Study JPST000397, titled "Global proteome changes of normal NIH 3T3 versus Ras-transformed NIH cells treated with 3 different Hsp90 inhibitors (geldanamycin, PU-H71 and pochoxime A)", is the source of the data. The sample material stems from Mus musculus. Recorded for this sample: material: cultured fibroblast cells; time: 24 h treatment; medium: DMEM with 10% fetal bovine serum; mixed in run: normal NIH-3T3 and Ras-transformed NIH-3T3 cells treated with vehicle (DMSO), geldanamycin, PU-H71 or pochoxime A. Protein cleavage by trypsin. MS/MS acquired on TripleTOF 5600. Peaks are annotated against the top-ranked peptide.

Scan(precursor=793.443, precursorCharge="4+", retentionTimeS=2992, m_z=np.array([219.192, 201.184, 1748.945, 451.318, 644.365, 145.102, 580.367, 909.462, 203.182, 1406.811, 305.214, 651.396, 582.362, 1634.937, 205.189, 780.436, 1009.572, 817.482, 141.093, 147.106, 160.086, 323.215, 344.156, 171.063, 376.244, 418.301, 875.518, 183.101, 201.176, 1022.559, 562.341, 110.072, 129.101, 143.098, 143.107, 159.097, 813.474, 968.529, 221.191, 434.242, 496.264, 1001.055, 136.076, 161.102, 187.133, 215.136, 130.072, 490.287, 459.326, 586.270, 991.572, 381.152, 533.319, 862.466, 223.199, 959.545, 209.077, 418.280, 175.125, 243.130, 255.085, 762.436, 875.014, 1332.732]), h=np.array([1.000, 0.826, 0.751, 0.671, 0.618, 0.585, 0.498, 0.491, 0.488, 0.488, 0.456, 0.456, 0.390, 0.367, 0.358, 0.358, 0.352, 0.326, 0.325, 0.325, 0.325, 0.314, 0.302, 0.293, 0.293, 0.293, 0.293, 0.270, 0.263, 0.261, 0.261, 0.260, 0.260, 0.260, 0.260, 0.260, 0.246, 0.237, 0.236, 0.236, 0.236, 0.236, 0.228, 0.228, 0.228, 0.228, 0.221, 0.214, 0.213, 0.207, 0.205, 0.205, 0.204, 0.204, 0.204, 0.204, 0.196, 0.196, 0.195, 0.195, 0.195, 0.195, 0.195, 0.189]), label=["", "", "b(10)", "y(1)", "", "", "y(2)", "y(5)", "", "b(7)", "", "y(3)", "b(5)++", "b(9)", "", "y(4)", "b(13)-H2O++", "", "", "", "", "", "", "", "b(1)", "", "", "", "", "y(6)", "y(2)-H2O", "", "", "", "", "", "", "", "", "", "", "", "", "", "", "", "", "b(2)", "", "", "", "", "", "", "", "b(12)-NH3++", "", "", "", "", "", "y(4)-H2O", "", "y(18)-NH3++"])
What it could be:
- [iTRAQ8plex]-ANK[iTRAQ8plex]LQNELDNVSTLLEEAEK[iTRAQ8plex] (very high, 99%)
Elemental formula: C116[13C]21H232N35[15N]3O46; Calculated mass: 3169.7599 Da; Share of listed intensity explained: 31%; Bond coverage: 12 of 19; Source protein: Myosin-10 (Myh10, Q61879); Precursor neutral mass: 3169.743 Da